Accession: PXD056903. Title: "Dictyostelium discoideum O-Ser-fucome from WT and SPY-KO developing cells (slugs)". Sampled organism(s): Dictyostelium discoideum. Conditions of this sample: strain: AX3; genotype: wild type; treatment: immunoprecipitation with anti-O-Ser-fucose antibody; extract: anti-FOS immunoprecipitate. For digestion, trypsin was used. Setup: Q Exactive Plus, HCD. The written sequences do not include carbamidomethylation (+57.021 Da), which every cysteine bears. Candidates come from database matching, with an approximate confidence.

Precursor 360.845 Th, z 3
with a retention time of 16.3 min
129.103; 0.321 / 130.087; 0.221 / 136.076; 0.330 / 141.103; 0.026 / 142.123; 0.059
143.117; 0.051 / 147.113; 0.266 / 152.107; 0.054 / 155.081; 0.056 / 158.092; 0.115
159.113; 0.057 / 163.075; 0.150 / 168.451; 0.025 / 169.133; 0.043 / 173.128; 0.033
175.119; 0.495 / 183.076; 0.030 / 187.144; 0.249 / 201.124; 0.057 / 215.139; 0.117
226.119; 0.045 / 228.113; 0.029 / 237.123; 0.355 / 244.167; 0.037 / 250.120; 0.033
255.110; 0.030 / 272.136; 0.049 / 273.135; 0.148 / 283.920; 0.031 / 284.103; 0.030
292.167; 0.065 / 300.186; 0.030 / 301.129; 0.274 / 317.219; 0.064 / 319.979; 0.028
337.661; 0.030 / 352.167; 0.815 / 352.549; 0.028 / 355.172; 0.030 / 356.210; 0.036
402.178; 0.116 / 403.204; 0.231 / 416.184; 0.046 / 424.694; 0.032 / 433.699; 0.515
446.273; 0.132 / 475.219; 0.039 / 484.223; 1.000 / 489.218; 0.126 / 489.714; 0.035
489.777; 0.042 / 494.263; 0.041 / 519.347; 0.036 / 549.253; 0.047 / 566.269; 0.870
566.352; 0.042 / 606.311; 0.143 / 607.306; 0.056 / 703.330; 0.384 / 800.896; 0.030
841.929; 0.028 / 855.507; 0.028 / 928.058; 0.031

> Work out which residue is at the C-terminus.
It is arginine (R).

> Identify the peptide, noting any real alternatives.
LTYHYNNR
Probability correct: 0.99

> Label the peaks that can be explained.
y1 (175.119), y3 (403.204), y4 (566.269), y5 (703.330), y5^2 (352.167), y6^2 (433.699), y7^2 (484.223), b2 (215.139), y1-17 (158.092), y2-17 (272.136), y7-18^2 (475.219), a2 (187.144), prec-17^3 (355.172), int(YH-28) (273.135), int(YH) (301.129), int(TYH) (402.178), immonium Y (136.076)